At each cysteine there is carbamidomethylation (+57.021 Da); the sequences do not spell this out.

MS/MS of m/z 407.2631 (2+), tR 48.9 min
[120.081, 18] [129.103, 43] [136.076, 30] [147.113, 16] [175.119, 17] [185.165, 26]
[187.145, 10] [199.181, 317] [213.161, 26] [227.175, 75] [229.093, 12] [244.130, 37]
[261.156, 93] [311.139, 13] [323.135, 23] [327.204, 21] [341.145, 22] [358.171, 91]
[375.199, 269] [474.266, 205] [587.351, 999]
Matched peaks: 147.113: y1 +K | 261.156: y2 +N | 375.199: y3 +N | 474.266: y4 +V | 587.351: y5 +L | 227.175: b2 +LI | 129.103: y1-H2O | 244.130: y2-NH3 | 358.171: y3-NH3 | 199.181: a2 | 185.165: int. LV-CO | 213.161: int. LV | 229.093: int. NN | 327.204: int. LVN
Best hit: LILVNNK
Confidence in the match: almost certain
Formula: C37H68N10O10
Precursor error: -0.4 ppm
Intensity explained: 94%
Backbone bonds with an ion: 5 of 6
Protein's organism: Homo sapiens
Neutral mass: 812.512 Da

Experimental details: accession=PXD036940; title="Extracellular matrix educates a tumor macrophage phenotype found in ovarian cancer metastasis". Taxon: Homo sapiens. The sample was digested using trypsin. MS used: Q Exactive.